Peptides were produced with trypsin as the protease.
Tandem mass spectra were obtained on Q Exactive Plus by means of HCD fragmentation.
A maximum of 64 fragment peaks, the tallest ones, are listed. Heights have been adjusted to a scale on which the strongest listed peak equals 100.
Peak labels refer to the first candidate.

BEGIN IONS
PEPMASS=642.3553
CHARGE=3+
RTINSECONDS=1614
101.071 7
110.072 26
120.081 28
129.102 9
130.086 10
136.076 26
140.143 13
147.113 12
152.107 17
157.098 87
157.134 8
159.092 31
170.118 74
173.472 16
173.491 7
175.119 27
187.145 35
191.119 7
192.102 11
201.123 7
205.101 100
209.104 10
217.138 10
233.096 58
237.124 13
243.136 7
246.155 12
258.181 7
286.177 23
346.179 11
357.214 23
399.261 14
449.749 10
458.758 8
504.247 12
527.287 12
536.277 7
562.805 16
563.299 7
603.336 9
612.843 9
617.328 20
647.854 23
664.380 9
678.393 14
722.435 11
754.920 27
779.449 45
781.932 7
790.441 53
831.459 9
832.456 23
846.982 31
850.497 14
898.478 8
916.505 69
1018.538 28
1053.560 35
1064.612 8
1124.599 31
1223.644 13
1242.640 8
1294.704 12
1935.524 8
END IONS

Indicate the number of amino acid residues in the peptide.
The peptide is 17 residues long.

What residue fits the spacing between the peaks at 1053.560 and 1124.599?
The spacing comes out at 71.039. That corresponds to alanine (A), residue mass 71.037.

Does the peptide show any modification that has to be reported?
Yes. To report: hydroxyisobutyrylation on K5.

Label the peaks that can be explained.
175.119 → y1
678.393 → y6
779.449 → y7
916.505 → y8
458.758 → y8^2+
1053.560 → y9
527.287 → y9^2+
1124.599 → y10
562.805 → y10^2+
1294.704 → y12
647.854 → y12^2+
754.920 → y13^2+
790.441 → y14^2+
846.982 → y15^2+
233.096 → b2
346.179 → b3
898.478 → y8-H2O
449.749 → y8-H2O^2+
603.336 → y11-H2O^2+
781.932 → y14-NH3^2+
205.101 → a2
209.104 → AH internal
258.181 → AK(hib)-CO internal
286.177 → AK(hib) internal
357.214 → AK(hib)A internal
399.261 → LAK(hib) internal
110.072 → imm(H)
120.081 → imm(F)

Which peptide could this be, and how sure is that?
TMLAK(hib)AVAHHTTAAFIR (90%)

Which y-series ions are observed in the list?
y1, y6, y7, y8, y9, y10, y12, y13, y14 and y15.

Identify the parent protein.
26S proteasome regulatory subunit 6B (Psmc4, P54775), residues 213 to 229.